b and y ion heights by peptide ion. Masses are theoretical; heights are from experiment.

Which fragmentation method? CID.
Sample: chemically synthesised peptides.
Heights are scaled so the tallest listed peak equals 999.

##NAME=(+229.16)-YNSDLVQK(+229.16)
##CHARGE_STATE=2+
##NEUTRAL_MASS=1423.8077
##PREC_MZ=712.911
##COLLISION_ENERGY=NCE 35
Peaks
[358.747, 260] (y4²⁺);
[376.276, 849] (y1);
[393.234, 450] (b1);
[504.334, 999] (y2);
[507.276, 380] (b2);
[516.798, 40] (y7²⁺);
[594.308, 290] (b3);
[603.403, 639] (y3);
[709.335, 190] (b4);
[716.487, 200] (y4);
[822.419, 609] (b5);
[831.514, 320] (y5);
[918.546, 450] (y6);
[921.488, 849] (b6);
[1032.589, 809] (y7);
[1049.547, 869] (b7)
//

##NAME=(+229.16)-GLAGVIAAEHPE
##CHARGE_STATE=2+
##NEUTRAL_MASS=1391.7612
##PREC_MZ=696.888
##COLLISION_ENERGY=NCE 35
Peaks
[245.113, 100] (y2);
[287.192, 10] (b1);
[382.172, 50] (y3);
[400.276, 30] (b2);
[471.313, 30] (b3);
[511.215, 10] (y4);
[528.334, 40] (b4);
[574.835, 999] (b10²⁺);
[582.252, 30] (y5);
[623.361, 60] (b11²⁺);
[627.403, 200] (b5);
[653.289, 30] (y6);
[740.487, 190] (b6);
[766.373, 20] (y7);
[811.524, 190] (b7);
[882.561, 190] (b8);
[922.463, 20] (y9);
[993.500, 30] (y10);
[1011.604, 729] (b9);
[1148.662, 210] (b10)
//

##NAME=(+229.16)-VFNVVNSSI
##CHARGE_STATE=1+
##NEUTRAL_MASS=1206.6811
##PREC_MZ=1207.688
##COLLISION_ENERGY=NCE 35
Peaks
[476.307, 150] (b2);
[519.277, 10] (y5);
[590.350, 639] (b3);
[689.418, 969] (b4);
[788.487, 999] (b5);
[879.457, 30] (y8);
[902.530, 719] (b6);
[989.562, 659] (b7);
[1076.594, 689] (b8)
//